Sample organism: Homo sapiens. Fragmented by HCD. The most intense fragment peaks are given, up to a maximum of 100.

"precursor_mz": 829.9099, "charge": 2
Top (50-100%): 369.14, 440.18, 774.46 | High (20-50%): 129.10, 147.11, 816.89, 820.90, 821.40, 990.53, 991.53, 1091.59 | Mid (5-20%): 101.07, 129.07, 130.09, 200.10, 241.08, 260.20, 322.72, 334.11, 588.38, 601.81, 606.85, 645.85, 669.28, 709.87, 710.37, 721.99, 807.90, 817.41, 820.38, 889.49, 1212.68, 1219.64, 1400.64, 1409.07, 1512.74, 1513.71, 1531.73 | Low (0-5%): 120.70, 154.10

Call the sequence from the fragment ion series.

Precursor record: m/z 829.9099 | charge 2+ | neutral mass 1657.805 Da.

y series | from C-terminus | start H2O + H+ (19.018):
y1 147.11: +128.09 = K
y2 260.20: +113.09 = L/I
y ion 588.38: +328.18 = a gap of unknown composition
y ion 774.46: +186.08 = W
y ion 889.49: +115.03 = D
y ion 990.53: +101.04 = T
y ion 1091.59: +101.06 = T
y ion 1219.64: +128.05 = Q
From the end of the y ladder to the whole peptide (MH+): 439.17 = a gap of unknown composition

b ladder (N-terminus first), start = proton (1.007):
b ion 241.08: +240.07 = a gap of unknown composition
b ion 369.14: +128.06 = Q
b ion 440.18: +71.04 = A
b ion 669.28: +229.10 = a gap that fits Q + T (order open)

Partial sequence: <gap 240.07>QAQTTDW<gap 328.18>LK. L = Leu or Ile.

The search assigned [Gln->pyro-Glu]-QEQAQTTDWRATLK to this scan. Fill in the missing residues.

[Gln->pyro-Glu]-QE weighs 240.075, for the gap of 240.07.
RAT weighs 328.186, for the gap of 328.18.
Calculated mass 1657.806 Da; observed 1657.805 Da.

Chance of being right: 99%
Fragment assignments: 101.07 [Imm-Q], 129.10 [y1-18], 130.09 [y1-17], 147.11 [y1], 200.10 [int. QA], 241.08 [b2], 260.20 [y2], 369.14 [b3], 440.18 [b4], 588.38 [y5], 601.81 [y10-17^2], 669.28 [b6], 709.87 [y12^2], 710.37 [y12^2 isotope], 774.46 [y6], 820.90 [prec-18^2], 821.40 [prec-17^2], 889.49 [y7], 990.53 [y8], 991.53 [y8 isotope], 1091.59 [y9], 1219.64 [y10]